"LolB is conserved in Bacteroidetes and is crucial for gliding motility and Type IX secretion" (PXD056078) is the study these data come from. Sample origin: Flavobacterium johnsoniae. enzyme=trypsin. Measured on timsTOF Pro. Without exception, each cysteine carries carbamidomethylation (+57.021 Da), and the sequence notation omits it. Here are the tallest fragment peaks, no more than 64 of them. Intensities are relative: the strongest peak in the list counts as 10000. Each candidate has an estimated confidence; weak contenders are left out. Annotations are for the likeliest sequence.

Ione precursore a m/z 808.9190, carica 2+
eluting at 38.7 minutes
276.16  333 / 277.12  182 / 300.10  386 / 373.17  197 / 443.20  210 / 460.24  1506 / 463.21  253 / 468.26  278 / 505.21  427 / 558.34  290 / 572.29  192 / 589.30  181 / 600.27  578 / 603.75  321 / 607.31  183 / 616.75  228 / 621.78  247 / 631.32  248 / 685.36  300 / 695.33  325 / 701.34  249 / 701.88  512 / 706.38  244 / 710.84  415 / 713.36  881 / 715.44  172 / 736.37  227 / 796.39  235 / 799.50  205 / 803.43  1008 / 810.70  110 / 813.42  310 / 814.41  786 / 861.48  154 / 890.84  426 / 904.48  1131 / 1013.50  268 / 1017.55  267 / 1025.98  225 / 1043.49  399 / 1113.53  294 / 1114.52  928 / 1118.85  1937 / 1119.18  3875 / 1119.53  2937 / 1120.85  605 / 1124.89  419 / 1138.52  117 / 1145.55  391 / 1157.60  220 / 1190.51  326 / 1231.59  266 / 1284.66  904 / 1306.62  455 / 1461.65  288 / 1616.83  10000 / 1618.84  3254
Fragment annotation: 276.16 y2 +EK, 460.24 y4 +PS, 607.31 y5 +F, 706.38 y6 +V, 803.43 y7 +P, 904.48 y8 +T, 1017.55 y9 +L, 600.27 b5, 713.36 b6 +L, 814.41 b7 +T, 1157.60 b10 +PVF, 589.30 y5-H2O, 572.29 a5, 1616.83 precursor
Match: VSFEHLTPVFPSEK (99%)
Modifications: none
Elemental formula: C76H113N17O22
Precursor error: -0.7 ppm
Intensity explained: 41%
Bonds covered: 7 of 13
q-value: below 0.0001
Order not shown by the fragments: V1-H5, P11-S12, E13-K14